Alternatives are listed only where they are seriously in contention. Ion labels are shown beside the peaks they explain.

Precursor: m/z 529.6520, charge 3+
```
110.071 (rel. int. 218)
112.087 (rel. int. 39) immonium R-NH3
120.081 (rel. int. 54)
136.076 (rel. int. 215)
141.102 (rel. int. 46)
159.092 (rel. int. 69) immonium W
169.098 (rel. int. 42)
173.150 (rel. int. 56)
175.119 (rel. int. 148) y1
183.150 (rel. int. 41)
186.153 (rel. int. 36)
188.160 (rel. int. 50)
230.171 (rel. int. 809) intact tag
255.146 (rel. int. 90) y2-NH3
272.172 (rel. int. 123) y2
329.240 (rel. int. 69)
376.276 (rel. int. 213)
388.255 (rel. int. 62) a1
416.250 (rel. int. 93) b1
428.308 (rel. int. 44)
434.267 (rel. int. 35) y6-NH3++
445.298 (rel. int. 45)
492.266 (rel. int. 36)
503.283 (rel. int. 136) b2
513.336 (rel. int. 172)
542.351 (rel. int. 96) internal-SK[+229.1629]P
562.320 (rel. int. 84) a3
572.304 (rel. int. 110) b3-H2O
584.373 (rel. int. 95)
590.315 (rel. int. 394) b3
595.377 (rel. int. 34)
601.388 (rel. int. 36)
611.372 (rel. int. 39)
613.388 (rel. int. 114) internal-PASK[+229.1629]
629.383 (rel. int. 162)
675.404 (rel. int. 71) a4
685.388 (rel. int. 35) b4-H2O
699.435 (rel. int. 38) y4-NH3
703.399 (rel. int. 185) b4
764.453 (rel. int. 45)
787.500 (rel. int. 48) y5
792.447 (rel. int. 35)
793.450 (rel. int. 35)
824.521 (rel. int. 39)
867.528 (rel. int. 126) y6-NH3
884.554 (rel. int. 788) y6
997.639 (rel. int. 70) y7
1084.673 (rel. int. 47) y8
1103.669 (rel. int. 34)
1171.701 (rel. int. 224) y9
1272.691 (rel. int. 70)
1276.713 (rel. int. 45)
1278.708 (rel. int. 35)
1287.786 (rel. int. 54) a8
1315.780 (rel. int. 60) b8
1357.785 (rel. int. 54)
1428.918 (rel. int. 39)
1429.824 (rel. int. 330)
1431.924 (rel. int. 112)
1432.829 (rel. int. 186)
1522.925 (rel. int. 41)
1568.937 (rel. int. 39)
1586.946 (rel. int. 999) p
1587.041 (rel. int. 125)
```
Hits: {"[+229.1629]-WSSIPASK[+229.1629]PR": 0.99}
Chemical formula: C67[13C]8H121N17[15N]2O18; Calculated monoisotopic mass: 1585.9346 Da; Error: -0.3 ppm; Explained intensity: 63%; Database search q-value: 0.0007; Protein: Rab-like protein 6 (RABL6, Q3YEC7); Protein's organism: Homo sapiens; Neutral mass: 1585.934 Da

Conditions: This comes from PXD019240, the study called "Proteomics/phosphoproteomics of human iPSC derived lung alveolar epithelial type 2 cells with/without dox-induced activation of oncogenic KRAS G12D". The sample under study is from Homo sapiens. Recorded for this sample: strain: iPSC line with NKX2-1 GFP and SFTPC tdTomato reporters; material: iPSC-derived alveolar epithelial type 2 cells; genotype: doxycycline-inducible KRAS G12D in AAVS1; extract: whole proteome; tmt mix: doxycycline vs vehicle. The digest was prepared with trypsin. MS/MS acquired on Q Exactive HF-X. Processing: isotope clusters collapsed and converted to charge 1; other peaks left as measured.